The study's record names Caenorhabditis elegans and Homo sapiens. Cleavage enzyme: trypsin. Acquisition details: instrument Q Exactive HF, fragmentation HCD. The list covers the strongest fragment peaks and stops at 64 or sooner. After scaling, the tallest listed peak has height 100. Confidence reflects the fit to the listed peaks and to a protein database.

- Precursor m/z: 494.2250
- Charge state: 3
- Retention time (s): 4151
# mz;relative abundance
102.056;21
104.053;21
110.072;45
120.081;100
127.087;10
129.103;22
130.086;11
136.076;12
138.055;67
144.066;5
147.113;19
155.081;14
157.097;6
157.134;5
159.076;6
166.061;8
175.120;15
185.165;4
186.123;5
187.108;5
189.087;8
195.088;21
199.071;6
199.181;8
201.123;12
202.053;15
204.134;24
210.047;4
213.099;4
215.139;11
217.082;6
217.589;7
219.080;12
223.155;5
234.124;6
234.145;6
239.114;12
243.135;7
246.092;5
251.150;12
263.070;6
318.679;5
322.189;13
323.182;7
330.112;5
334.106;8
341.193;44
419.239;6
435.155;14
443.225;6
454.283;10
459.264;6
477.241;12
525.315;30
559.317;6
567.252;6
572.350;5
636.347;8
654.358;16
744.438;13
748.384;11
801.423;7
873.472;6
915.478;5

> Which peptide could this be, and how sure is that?
AM(ox)DTMNFEALHGK, probability 99%

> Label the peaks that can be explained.
102.056,immonium E
104.053,immonium M
110.072,immonium H
120.081,immonium F
129.103,y1-H2O
130.086,y1-NH3
147.113,y1
155.081,b2-CH4SO
186.123,y2-H2O
187.108,y2-NH3
189.087,internal DT-CO
195.088,internal HG
199.071,internal DT-H2O
204.134,y2
217.082,internal DT
219.080,b2
223.155,internal LH-CO
246.092,internal MN
251.150,internal LH
263.070,internal M(ox)D
318.679,y6-H2O^2
322.189,internal ALH
323.182,y3-H2O
334.106,b3
341.193,y3
435.155,b4
454.283,y4
525.315,y5
636.347,y6-H2O
654.358,y6
801.423,y7

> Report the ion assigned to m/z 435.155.
Assignment for m/z 435.155: b4, i.e. the first 4 residues (AMDT), charge 1+.